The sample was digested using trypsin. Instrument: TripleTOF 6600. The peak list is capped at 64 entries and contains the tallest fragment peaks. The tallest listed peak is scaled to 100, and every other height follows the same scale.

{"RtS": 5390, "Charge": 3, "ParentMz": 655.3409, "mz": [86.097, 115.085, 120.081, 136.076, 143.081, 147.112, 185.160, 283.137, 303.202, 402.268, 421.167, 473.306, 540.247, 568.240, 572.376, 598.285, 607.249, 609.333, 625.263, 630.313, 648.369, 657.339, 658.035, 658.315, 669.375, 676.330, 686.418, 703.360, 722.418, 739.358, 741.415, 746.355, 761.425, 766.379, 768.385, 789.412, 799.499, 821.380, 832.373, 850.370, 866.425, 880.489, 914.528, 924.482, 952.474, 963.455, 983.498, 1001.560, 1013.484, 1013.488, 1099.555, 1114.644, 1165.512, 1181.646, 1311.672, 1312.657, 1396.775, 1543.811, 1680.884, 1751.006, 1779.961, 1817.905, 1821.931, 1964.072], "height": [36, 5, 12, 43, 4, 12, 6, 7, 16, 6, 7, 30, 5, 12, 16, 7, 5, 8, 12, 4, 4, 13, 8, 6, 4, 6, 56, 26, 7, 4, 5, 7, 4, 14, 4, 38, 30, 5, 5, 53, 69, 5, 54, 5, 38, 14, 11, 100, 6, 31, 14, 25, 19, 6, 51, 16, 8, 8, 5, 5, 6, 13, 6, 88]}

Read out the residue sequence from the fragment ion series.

The precursor's neutral mass is 1963.001 Da, given m/z 655.3409 and charge 3+.

y series, C-terminal residue first, counted from water plus a proton (19.018):
y1 147.112: +128.094 = K
y? 303.202: +156.090 = tentatively R, or G + V, order unknown
y? 402.268: +99.066 = V
y? 473.306: +71.038 = A
y? 572.376: +99.070 = V
y? 686.418: +114.042 = N
y? 799.499: +113.081 = L/I
y? 914.528: +115.029 = D
y? 1001.560: +87.032 = S
y? 1114.644: +113.084 = L/I
y? 1396.775: +282.131 = a gap of unknown composition
y? 1821.931: +425.156 = a gap of unknown composition
From the last y ion to the whole peptide (MH+): 142.08 = a gap consistent with A + A

For the b series, read from the N-terminus and start from a proton (1.007):
b2 143.081: +142.074 = a gap consistent with A + A
b4 421.167: +278.086 = tentatively D + Y, or M + M(+15.99), order unknown
b5 568.240: +147.073 = F
b6 625.263: +57.023 = G
b8 850.370: +225.107 = tentatively P + Q, order unknown
b9 963.455: +113.085 = L/I
b11 1165.512: +202.057 = tentatively D + S, order unknown
b? 1817.905: +652.393 = a gap of unknown composition
What is left from the last b ion to MH+ less water: 128.09 = K

That gives [gap 142.074][gap 278.086]FG[gap 225.107]LSDLNVAV[gap 156.090]K; these steps do not settle the rest. L is written for L/I.

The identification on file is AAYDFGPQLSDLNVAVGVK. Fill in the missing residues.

AA accounts for the 142.074 gap (calc. 142.074).
YD accounts for the 278.086 gap (calc. 278.090).
PQ accounts for the 225.107 gap (calc. 225.111).
GV accounts for the 156.090 gap (calc. 156.090).
Whole peptide: calculated 1963.005 Da, measured 1963.001.

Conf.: 99%
Peak annotations: 86.097 = immonium L/I | 115.085 = a2 | 120.081 = immonium F | 136.076 = immonium Y | 143.081 = b2 | 147.112 = y1 | 283.137 = internal GPQ | 303.202 = y3 | 402.268 = y4 | 421.167 = b4 | 473.306 = y5 | 540.247 = a5 | 568.240 = b5 | 572.376 = y6 | 607.249 = b6-H2O | 625.263 = b6 | 686.418 = y7 | 799.499 = y8 | 850.370 = b8 | 914.528 = y9 | 963.455 = b9 | 1001.560 = y10 | 1114.644 = y11 | 1165.512 = b11 | 1396.775 = y14 | 1817.905 = b18 | 1821.931 = y17